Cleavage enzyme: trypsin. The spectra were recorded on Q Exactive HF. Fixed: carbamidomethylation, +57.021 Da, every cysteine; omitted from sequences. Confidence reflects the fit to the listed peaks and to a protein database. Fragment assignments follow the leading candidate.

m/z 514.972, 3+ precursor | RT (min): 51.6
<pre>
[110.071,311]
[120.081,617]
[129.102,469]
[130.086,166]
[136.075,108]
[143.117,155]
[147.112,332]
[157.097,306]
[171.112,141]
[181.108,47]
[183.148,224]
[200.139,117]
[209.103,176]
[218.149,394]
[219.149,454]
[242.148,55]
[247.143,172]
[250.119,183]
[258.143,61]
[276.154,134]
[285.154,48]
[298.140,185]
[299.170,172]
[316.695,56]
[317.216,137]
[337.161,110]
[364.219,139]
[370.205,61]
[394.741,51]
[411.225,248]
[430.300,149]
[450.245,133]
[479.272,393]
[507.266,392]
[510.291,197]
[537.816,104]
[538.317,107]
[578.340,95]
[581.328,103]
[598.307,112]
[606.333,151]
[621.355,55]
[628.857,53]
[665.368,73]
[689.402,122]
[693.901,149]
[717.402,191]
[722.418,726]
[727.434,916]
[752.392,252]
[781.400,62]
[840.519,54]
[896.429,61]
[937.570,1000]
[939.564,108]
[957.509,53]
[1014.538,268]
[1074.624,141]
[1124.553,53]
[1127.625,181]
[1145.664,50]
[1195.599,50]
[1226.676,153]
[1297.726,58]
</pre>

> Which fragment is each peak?
  937.570 y9
  727.434 y7
  722.418 y14++
  129.102 a2
  218.149 y2
  147.112 y1
  110.071 H immonium
  157.097 b2
  411.225 int. IPAE
  510.291 int. PAELV
  298.140 int. PAE
  209.103 int. AH
  299.170 int. GLQ
  130.086 y1-NH3
  143.117 int. GL-CO
  1226.676 b12
  606.333 b6
  693.901 y13++
  430.300 y4
  1074.624 y10
  171.112 int. GL
  364.219 y7++
  317.216 y3
  450.245 int. LQAH
  200.139 y2-H2O
  337.161 int. QAH
  538.317 y10++ isotope
  537.816 y10++
  581.328 int. PAELVA
  578.340 a6
  370.205 int. GLQA
  242.148 int. LQ
  621.355 int. PIPAEL
  840.519 y8
  628.857 y12-NH3++
  1145.664 y11
  181.108 int. AH-CO

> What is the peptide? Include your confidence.
VGLQAHPIPAELVAK (confident)

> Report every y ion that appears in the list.
y1, y2, y3, y4, y7, y8, y9, y10, y11, y13 and y14.

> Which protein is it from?
Ankyrin-2-like (A0A7M7Q4G2), residues 1244 to 1258 (shared; other genes: 30).

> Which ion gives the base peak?
The peak at m/z 937.570 is assigned to y9, which represents the last 9 residues (PIPAELVAK), charge 1+.